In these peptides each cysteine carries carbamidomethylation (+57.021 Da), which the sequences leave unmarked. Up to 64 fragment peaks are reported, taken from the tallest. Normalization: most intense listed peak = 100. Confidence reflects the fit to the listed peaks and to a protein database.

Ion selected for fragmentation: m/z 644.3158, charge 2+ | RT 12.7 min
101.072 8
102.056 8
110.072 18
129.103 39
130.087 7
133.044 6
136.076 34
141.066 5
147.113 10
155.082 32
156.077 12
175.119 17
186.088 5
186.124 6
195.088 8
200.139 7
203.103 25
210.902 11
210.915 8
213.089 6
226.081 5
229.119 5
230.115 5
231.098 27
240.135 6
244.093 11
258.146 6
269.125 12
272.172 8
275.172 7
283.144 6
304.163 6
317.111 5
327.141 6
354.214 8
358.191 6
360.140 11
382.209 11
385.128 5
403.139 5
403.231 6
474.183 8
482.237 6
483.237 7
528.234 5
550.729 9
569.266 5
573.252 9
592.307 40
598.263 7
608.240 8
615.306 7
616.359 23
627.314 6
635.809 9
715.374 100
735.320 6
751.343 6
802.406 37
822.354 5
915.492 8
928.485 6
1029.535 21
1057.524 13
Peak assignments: 101.072 Q immonium | 102.056 E immonium | 129.103 y1-H2O | 130.087 y1-NH3 | 147.113 y1 | 203.103 a2 | 213.089 b2-H2O | 230.115 internal TGA | 231.098 b2 | 258.146 y2-NH3 | 275.172 y2 | 358.191 y7 2+ | 360.140 b3 | 403.231 y4 | 474.183 b4 | 569.266 internal PNTGAQ | 573.252 b5 | 715.374 y7 | 928.485 y9 | 1057.524 y10
Possible identities: {"TEENVPNTGAQK": "confident, 99%"}
Intensity explained: 39%
Backbone bonds with an ion: 7 of 11
Source protein: Protein transport protein sec16 (LOC116305337, A0A6P8IVR8)
Neutral mass: 1286.617 Da

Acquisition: This sample is of Actinia fragacea origin. Sample conditions: extract: SDT buffer protein extract, trypsin digest. Cleaved with trypsin. The spectra come from Q Exactive HF, and fragmentation was by HCD.